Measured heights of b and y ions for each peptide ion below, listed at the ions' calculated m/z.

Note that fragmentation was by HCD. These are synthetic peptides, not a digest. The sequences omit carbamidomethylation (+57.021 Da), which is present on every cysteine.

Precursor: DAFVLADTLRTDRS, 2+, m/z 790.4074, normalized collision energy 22
BEGIN PEAKS
(262.151 61) (y2)
(334.140 9) (b3)
(424.733 60) (y7²⁺)
(433.208 11) (b4)
(546.292 8) (b5)
(617.329 5) (b6)
(697.375 5) (y12²⁺)
(732.356 18) (b7)
(732.894 100) (y13²⁺)
(737.886 30) (b13²⁺)
(848.458 29) (y7)
(946.488 4) (b9)
(1318.664 29) (b12)
END PEAKS

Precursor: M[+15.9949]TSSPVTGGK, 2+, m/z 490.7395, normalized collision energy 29
BEGIN PEAKS
(147.113 14) (y1)
(204.134 3) (y2)
(249.090 48) (b2)
(261.156 25) (y3)
(279.666 23) (y6²⁺)
(336.122 2) (b3)
(362.203 40) (y4)
(423.154 2) (b4)
(461.272 3) (y5)
(558.325 78) (y6)
(645.357 49) (y7)
(732.389 100) (y8)
(833.436 28) (y9)
END PEAKS

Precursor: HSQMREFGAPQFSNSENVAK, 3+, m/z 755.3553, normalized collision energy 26
BEGIN PEAKS
(147.113 20) (y1)
(218.150 22) (y2)
(225.098 34) (b2)
(431.261 8) (y4)
(487.219 6) (b8²⁺)
(498.243 4) (y9²⁺)
(522.738 49) (b9²⁺)
(571.264 7) (b10²⁺)
(610.799 100) (y11²⁺)
(635.293 41) (b11²⁺)
(647.336 8) (y6)
(708.828 28) (b12²⁺)
(752.344 7) (b13²⁺)
(761.379 18) (y7)
(809.365 5) (b14²⁺)
(848.411 35) (y8)
(917.402 21) (b16²⁺)
(956.455 14) (y17²⁺)
(974.424 24) (b17²⁺)
(995.479 71) (y9)
(1020.484 28) (y18²⁺)
(1023.958 19) (b18²⁺)
(1044.468 71) (b9)
(1059.477 27) (b19²⁺)
(1064.000 54) (y19²⁺)
(1123.538 7) (y10)
(1220.591 22) (y11)
END PEAKS

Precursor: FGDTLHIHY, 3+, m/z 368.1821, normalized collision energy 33
BEGIN PEAKS
(182.081 25) (y1)
(205.097 5) (b2)
(285.145 19) (y4²⁺)
(319.140 100) (y2)
(341.687 9) (y5²⁺)
(392.211 9) (y6²⁺)
(392.703 4) (b7²⁺)
(421.172 1) (b4)
(432.224 20) (y3)
(449.725 5) (y7²⁺)
(478.235 7) (y8²⁺)
(569.283 29) (y4)
(671.315 1) (b6)
(682.367 13) (y5)
(783.415 5) (y6)
END PEAKS

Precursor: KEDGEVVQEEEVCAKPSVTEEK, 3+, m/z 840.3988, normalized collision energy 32
BEGIN PEAKS
(147.113 27) (y1)
(258.145 28) (b2)
(276.155 24) (y2)
(373.172 9) (b3)
(405.198 8) (y3)
(506.246 17) (y4)
(559.236 14) (b5)
(574.784 13) (y10²⁺)
(658.304 40) (b6)
(757.373 34) (b7)
(789.399 100) (y7)
(885.431 17) (b8)
(917.494 19) (y8)
(988.531 19) (y9)
(1014.474 10) (b9)
(1131.526 9) (y20²⁺)
(1148.562 24) (y10)
(1272.559 15) (b11)
(1371.627 13) (b12)
END PEAKS

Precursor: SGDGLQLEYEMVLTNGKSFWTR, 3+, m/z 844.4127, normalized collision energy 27
BEGIN PEAKS
(145.061 9) (b2)
(175.119 7) (y1)
(260.088 15) (b3)
(276.167 4) (y2)
(317.109 26) (b4)
(430.193 31) (b5)
(441.235 3) (y7²⁺)
(462.246 3) (y3)
(498.257 6) (y8²⁺)
(548.780 4) (y9²⁺)
(558.252 15) (b6)
(605.322 13) (y10²⁺)
(654.857 4) (y11²⁺)
(671.336 8) (b7)
(696.346 15) (y5)
(720.377 10) (y12²⁺)
(784.898 11) (y13²⁺)
(800.378 7) (b8)
(866.430 44) (y14²⁺)
(881.463 7) (y7)
(930.951 69) (y15²⁺)
(963.442 4) (b9)
(987.493 100) (y16²⁺)
(995.506 10) (y8)
(1051.522 83) (y17²⁺)
(1092.484 4) (b10)
(1096.553 18) (y9)
(1108.064 11) (y18²⁺)
(1136.575 12) (y19²⁺)
(1209.637 12) (y10)
(1308.706 5) (y11)
(1439.746 3) (y12)
END PEAKS

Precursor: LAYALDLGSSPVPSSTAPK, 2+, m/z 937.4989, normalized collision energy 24
BEGIN PEAKS
(147.113 1) (y1)
(185.128 5) (b2)
(244.166 26) (y2)
(315.203 9) (y3)
(348.192 25) (b3)
(416.250 7) (y4)
(419.229 36) (b4)
(503.282 5) (y5)
(532.313 17) (b5)
(590.314 2) (y6)
(614.333 1) (y13²⁺)
(647.340 48) (b6)
(687.367 79) (y7)
(728.388 3) (y15²⁺)
(760.424 28) (b7)
(763.907 3) (y16²⁺)
(786.436 2) (y8)
(817.445 14) (b8)
(845.438 8) (y17²⁺)
(883.488 80) (y9)
(904.477 10) (b9)
(970.520 41) (y10)
(991.509 9) (b10)
(1057.552 36) (y11)
(1088.562 1) (b11)
(1114.574 100) (y12)
(1187.631 9) (b12)
(1227.658 29) (y13)
(1342.685 42) (y14)
(1455.769 15) (y15)
(1526.806 5) (y16)
(1559.795 1) (b16)
(1630.832 3) (b17)
END PEAKS

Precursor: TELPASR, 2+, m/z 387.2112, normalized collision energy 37
BEGIN PEAKS
(175.119 100) (y1)
(215.624 6) (y4²⁺)
(231.098 23) (b2)
(430.241 35) (y4)
(543.325 9) (y5)
END PEAKS

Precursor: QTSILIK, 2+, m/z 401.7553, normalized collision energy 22
BEGIN PEAKS
(147.113 59) (y1)
(230.114 7) (b2)
(260.197 48) (y2)
(287.202 9) (y5²⁺)
(337.726 3) (y6²⁺)
(373.281 100) (y3)
(430.230 1) (b4)
(486.365 13) (y4)
(543.314 3) (b5)
(573.397 65) (y5)
(674.445 15) (y6)
END PEAKS